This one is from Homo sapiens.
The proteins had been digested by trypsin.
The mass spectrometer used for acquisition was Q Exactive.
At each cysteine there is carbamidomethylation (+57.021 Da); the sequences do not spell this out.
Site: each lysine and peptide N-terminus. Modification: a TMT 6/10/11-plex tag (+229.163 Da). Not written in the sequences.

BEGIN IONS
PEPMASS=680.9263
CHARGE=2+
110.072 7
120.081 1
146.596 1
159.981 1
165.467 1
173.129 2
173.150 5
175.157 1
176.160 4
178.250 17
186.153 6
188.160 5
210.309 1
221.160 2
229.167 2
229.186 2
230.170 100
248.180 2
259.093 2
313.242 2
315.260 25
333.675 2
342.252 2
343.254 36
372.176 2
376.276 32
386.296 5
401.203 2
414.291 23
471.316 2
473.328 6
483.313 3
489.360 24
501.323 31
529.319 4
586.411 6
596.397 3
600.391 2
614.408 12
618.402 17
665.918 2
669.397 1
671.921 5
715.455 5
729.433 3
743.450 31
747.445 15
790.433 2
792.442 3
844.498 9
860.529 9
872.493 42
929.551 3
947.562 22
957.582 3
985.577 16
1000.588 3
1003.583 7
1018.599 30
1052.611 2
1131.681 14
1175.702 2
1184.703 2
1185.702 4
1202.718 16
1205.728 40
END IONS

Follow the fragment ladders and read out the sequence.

Precursor m/z 680.9263, charge 2+, neutral mass 1359.838 Da.

y series, read from the C-terminus, starting from water plus a proton (19.018):
y1 376.276: +357.258 = K(+229.16)
y2 489.360: +113.084 = L/I
y3 618.402: +129.042 = E
y4 747.445: +129.043 = E
y5 860.529: +113.084 = L/I
y6 947.562: +87.033 = S
y7 1018.599: +71.037 = A
From the end of the y ladder to the whole peptide (MH+): 342.25 = L/I with the terminal +229.16

Reading the b ions from the N-terminus, with a proton (1.007) as the start:
b1 343.254: +342.247 = L/I with the terminal +229.16
b2 414.291: +71.037 = A
b3 501.323: +87.032 = S
b4 614.408: +113.085 = L/I
b5 743.450: +129.042 = E
b6 872.493: +129.043 = E
b7 985.577: +113.084 = L/I
Subtract the last b ion from the whole peptide (MH+, less water): 357.26 = K(+229.16)

Calculated mass 1359.838 Da; matched peptide LASLEELK. Caveat: nothing in these steps tells L from I.

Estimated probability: 99%
Peak labels: y1 = 376.276; y2 = 489.360; y3 = 618.402; y4 = 747.445; y5 = 860.529; y6 = 947.562; y7 = 1018.599; b1 = 343.254; b2 = 414.291; b3 = 501.323; b4 = 614.408; b5 = 743.450; b6 = 872.493; b7 = 985.577; y3-H2O = 600.391; y4-H2O = 729.433; y6-H2O = 929.551; y7-H2O = 1000.588; b3-H2O = 483.313; b4-H2O = 596.397; a1 = 315.260; a2 = 386.296; a3 = 473.328; a4 = 586.411; a5 = 715.455; a6 = 844.498; a7 = 957.582; precursor-H2O²⁺ = 671.921; internal EE = 259.093; internal LEE = 372.176; internal ASLE = 401.203; whole tag = 230.170